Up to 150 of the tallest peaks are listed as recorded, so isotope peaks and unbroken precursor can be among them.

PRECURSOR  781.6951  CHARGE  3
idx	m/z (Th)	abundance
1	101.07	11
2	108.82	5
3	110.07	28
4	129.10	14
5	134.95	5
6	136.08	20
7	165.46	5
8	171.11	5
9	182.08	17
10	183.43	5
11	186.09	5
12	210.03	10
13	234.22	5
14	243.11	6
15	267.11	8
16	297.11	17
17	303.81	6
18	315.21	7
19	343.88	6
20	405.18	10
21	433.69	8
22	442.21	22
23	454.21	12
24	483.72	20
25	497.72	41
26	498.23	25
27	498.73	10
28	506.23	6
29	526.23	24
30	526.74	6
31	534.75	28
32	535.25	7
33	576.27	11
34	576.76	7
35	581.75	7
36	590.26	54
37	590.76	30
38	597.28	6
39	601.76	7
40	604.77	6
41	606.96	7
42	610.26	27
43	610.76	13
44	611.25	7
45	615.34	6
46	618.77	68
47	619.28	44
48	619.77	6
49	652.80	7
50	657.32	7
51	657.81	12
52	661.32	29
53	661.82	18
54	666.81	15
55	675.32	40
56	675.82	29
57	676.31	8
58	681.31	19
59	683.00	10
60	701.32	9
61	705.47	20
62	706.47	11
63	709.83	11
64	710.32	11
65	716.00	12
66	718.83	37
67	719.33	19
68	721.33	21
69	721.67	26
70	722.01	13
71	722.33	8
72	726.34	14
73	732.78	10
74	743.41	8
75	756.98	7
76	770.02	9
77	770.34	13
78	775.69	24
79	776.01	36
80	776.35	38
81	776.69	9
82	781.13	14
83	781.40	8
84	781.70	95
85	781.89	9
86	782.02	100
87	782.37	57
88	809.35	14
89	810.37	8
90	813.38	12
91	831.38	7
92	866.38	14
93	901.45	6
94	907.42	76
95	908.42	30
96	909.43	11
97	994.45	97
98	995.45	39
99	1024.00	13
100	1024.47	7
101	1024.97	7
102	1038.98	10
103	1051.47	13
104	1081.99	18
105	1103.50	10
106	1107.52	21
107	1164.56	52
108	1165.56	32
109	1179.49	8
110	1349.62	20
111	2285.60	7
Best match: HEREEQGQGQGLSPERVEDY, very high
Mods: none; Formula: C96H147N31O38; Calculated mass: 2342.0523 Da; Error: +4.8 ppm; Explained intensity: 61%; Backbone bonds with an ion: 14 of 19; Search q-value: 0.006; Source protein: Protamine-2 (Prm2, P07978); Location: 21-40; Measured neutral mass: 2342.063 Da; Peptide ends: one end was not made by the enzyme
Explained peaks: y1 = 182.08, y2 = 297.11, y5 = 681.31, y6 = 810.37, y7 = 907.42, y7(2+) = 454.21, y9 = 1107.52, y10 = 1164.56, y18(2+) = 1038.98, y19(2+) = 1103.50, b2 = 267.11, b6 = 809.35, b6(2+) = 405.18, b7 = 866.38, b7(2+) = 433.69, b8 = 994.45, b8(2+) = 497.72, b9 = 1051.47, b9(2+) = 526.23, b10(2+) = 590.26, b11(2+) = 618.77, b12 = 1349.62, b12(2+) = 675.32, b13(2+) = 718.83, b18(2+) = 1024.00, b10-NH3(2+) = 581.75, b11-NH3(2+) = 610.26, b12-NH3(2+) = 666.81, b13-H2O(2+) = 709.83, parent-H2O(3+) = 775.69, parent-NH3(3+) = 776.01, parent(3+) = 781.70, int(GL) = 171.11, int(QG) = 186.09, int(GQG) = 243.11, int(PERVED) = 726.34, imm. Q = 101.07, imm. H = 110.07, imm. Y = 136.08, b9(2+) iso1 = 526.74, b10(2+) iso1 = 590.76, b11-NH3(2+) iso1 = 610.76, b11(2+) iso1 = 619.28, b11(2+) iso2 = 619.77, b12(2+) iso1 = 675.82, b13-H2O(2+) iso1 = 710.32, b13(2+) iso1 = 719.33, y7 iso1 = 908.42, y7 iso2 = 909.43, b8 iso1 = 995.45, y10 iso1 = 1165.56

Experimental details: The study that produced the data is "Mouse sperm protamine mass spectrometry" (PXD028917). The sample derives from Mus musculus. Conditions of this sample: material: sperm; extract: acid-extracted protein, gel band of protamine 1 and 2. Proteins were subjected to digestion with chymotrypsin. Note that the instrument was Q Exactive.